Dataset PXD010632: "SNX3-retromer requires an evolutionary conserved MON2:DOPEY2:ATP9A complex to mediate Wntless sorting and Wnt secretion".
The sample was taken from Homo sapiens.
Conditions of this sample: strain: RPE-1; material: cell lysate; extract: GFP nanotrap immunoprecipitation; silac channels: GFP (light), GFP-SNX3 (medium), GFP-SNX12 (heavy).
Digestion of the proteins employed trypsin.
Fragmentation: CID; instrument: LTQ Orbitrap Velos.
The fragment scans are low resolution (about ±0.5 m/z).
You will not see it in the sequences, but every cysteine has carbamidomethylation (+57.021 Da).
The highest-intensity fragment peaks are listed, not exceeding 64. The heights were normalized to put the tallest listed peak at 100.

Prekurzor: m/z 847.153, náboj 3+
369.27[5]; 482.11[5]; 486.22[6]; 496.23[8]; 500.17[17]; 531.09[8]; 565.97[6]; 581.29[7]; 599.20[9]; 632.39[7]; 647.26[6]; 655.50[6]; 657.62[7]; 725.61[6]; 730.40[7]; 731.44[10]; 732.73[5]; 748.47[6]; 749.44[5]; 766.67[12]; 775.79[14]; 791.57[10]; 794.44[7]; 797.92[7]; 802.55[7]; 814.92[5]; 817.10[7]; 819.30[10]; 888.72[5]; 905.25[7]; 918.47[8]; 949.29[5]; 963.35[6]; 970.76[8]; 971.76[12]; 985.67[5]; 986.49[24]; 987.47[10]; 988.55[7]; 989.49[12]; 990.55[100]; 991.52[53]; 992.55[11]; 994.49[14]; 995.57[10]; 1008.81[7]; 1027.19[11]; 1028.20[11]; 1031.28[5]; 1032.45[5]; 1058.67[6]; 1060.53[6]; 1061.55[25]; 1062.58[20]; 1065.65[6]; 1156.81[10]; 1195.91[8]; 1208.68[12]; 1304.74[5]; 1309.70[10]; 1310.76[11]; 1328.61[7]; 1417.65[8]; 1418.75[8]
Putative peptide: VETGVLK(+4.03)PGM(+15.99)VVTFAPVNVTTEVK(+4.03) (0.90)
Theoretical neutral mass: 2538.4219 Da
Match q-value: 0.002
Neutral mass: 2538.437 Da
Annotation: 794.44: y7; 990.55: y9; 1061.55: y10; 1208.68: y11; 1309.70: y12; 655.50: y12 2+; 486.22: b5; 599.20: b6; 731.44: b7; 1032.45: b10; 775.79: b15 2+; 766.67: b15-H2O 2+; 814.92: b16-H2O 2+; 991.52: y9 13C; 1062.58: y10 13C